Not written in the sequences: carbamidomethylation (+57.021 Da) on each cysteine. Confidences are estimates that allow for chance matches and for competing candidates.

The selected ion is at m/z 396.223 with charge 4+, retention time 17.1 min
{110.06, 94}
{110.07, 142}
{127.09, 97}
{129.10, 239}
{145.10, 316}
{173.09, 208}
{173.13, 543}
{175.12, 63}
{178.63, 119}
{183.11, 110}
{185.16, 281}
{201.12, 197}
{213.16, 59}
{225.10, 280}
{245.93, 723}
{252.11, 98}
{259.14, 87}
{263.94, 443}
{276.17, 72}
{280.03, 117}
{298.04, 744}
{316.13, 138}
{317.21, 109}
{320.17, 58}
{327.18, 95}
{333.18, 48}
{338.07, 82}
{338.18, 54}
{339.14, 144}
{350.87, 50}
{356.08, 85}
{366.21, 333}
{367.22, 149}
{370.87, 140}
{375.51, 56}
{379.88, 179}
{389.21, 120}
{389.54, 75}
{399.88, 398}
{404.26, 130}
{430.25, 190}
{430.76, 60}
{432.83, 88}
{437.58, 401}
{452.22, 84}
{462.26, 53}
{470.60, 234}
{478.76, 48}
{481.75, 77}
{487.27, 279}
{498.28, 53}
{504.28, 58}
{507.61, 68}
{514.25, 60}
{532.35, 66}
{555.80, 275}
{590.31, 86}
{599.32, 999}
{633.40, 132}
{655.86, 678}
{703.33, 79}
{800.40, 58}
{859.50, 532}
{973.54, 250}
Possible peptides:
- ATVISHNPETKKTR	0.99
Calculated mass: 1580.8635 Da | Matched intensity: 62% | Source protein: Large ribosomal subunit protein uL2 (RPL8, P62917) | Position in protein: 134-147 | Organism: Homo sapiens
What each peak is:
ion	m/z
immonium H	110.07
a2	145.10
b2	173.09
int TV-CO	173.13
y1	175.12
int TV-H2O	183.11
int VI-CO	185.16
int TV	201.12
int VI	213.16
int SH	225.10
int HN	252.11
y2	276.17
y5 2+	317.21
int ISH	338.18
int SHN	339.14
y9 3+	370.87
y10 3+	399.88
y3	404.26
y7 2+	430.25
y11 3+	437.58
int ISHN	452.22
y12 3+	470.60
y8-NH3 2+	478.76
y8 2+	487.27
y13 3+	504.28
y4	532.35
y9 2+	555.80
y10-H2O 2+	590.31
y10 2+	599.32
y5	633.40
y11 2+	655.86
y7	859.50
y8	973.54

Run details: This sample is of Homo sapiens origin. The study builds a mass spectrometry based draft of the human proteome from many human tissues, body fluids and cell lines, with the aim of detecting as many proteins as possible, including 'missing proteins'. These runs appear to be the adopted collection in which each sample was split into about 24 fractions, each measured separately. The technique used to fragment the peptides was HCD.